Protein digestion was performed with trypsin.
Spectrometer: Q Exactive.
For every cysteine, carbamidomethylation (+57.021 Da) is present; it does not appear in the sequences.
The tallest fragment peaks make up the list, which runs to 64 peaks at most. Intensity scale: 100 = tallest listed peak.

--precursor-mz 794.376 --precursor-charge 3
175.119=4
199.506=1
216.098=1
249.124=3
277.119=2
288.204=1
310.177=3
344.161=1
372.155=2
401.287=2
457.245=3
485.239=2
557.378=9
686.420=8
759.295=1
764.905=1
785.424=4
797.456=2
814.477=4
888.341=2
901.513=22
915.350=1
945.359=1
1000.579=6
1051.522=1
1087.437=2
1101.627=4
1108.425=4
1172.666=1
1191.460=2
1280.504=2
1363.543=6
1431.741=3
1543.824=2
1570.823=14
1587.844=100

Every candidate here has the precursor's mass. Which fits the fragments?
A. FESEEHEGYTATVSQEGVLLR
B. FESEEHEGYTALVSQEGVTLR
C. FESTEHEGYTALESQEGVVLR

FESEEHEGYTATVSQEGVLLR, labeled A.

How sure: high
Interpreted peaks: [(175.119, "y(1)+ +R"), (288.204, "y(2)+ +L"), (401.287, "y(3)+ +L"), (557.378, "y(5)+ +GV"), (686.420, "y(6)+ +E"), (814.477, "y(7)+ +Q"), (901.513, "y(8)+ +S"), (1000.579, "y(9)+ +V"), (1101.627, "y(10)+ +T"), (1172.666, "y(11)+ +A"), (277.119, "b(2)+ +FE"), (759.295, "b(6)+"), (888.341, "b(7)+ +E"), (945.359, "b(8)+ +G"), (1108.425, "b(9)+ +Y"), (1280.504, "b(11)+ +TA"), (797.456, "y(7)-NH3+"), (1191.460, "b(10)-H2O+"), (1363.543, "b(12)-H2O+"), (249.124, "a(2)+")]